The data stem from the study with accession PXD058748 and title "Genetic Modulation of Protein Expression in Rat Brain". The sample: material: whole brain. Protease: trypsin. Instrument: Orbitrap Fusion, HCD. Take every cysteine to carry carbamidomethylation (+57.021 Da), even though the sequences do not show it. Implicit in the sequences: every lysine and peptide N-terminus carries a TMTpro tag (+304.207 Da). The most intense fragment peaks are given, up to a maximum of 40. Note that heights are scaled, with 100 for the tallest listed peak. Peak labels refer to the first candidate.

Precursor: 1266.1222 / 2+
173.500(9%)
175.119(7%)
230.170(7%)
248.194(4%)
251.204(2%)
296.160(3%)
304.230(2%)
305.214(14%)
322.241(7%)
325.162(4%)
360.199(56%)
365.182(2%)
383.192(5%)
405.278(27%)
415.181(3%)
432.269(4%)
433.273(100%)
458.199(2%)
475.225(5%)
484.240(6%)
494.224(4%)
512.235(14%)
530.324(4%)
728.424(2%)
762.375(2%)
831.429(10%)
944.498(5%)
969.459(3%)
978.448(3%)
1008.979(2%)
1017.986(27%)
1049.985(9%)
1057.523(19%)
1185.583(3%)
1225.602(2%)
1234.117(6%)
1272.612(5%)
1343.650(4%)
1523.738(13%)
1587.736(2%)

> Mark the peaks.
175.119 y1 +R; 360.199 y3 +GQ; 475.225 y4 +D; 831.429 y8; 1057.523 y10 +PE; 1185.583 y11 +Q; 1272.612 y12 +S; 1343.650 y13 +A; 1587.736 y15 +PM(ox); 1049.985 y20^2; 433.273 b1 +Q; 530.324 b2 +P; 728.424 b4 +PT; 944.498 b6 +SE; 458.199 y4-NH3; 1523.738 y15-CH4SO; 1017.986 y20-CH4SO^2; 405.278 a1; 1234.117 precursor-CH4SO^2; 296.160 int. PPT; 383.192 int. PPTS; 415.181 int. PTSE; 484.240 int. PEGSL; 512.235 int. PPTSE; 305.214 cleaved tag

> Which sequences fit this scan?
QPPTSEPM(ox)ASQPEGSLVDGQR
Chance of being right: 0.99

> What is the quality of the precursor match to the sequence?
The expected m/z is 1266.1220, making the error +0.2 ppm.

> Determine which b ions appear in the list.
b1, b2, b4 and b6.

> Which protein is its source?
Spectrin beta chain, non-erythrocytic 2 (Sptbn2, Q9QWN8), residues 2097 to 2117.